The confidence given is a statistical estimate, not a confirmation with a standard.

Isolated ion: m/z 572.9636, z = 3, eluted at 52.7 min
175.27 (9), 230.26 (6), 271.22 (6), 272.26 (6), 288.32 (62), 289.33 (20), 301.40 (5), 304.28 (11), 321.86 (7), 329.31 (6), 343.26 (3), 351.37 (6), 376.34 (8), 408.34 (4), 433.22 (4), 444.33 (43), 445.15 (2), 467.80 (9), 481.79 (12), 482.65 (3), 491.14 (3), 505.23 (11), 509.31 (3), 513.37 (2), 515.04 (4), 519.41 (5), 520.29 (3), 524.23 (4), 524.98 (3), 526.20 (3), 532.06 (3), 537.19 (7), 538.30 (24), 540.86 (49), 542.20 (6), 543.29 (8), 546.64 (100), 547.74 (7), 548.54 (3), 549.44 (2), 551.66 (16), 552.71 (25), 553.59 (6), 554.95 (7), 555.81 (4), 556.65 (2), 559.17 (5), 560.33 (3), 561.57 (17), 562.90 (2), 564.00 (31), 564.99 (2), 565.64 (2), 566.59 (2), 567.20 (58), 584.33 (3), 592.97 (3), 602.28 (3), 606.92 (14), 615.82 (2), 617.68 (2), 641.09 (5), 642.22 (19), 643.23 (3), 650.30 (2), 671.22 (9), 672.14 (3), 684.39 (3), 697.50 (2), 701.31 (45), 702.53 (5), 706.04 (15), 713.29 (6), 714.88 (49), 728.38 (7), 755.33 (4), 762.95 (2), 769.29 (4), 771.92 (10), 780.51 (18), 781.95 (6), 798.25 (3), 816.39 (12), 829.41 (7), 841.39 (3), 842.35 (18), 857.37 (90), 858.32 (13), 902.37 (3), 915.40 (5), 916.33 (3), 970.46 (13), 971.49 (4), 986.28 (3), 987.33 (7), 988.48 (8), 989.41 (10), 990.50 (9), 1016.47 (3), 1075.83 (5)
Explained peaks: y1+ = 175.27, b5++ = 481.79, y4+ = 505.23, b6++ = 538.30, prec-H2O+++ = 567.20, b7++ = 606.92, y5+ = 642.22, y5+ iso1 = 643.23, b3+ = 701.31, b9-H2O++ = 706.04, b9++ = 714.88, y6+ = 755.33, b10++ = 771.92, y7+ = 902.37, y8+ = 1016.47
Top hit: [TMT6plex]-RWENFIHSENR
Reliability: high, 99%
Molecular formula: C73[13C]4H114N23[15N]O21
Calculated mass: 1715.8695 Da
Share of listed intensity explained: 25%
Bond coverage: 7 of 10
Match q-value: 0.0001
Residues whose order the peaks leave open: R1-E3, S8-E9

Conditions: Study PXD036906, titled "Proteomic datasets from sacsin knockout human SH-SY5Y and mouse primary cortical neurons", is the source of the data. Biological source: Mus musculus. Proteins were digested with trypsin. Fragmentation | CID. Fragments were measured at unit resolution, so match them within 0.5 m/z.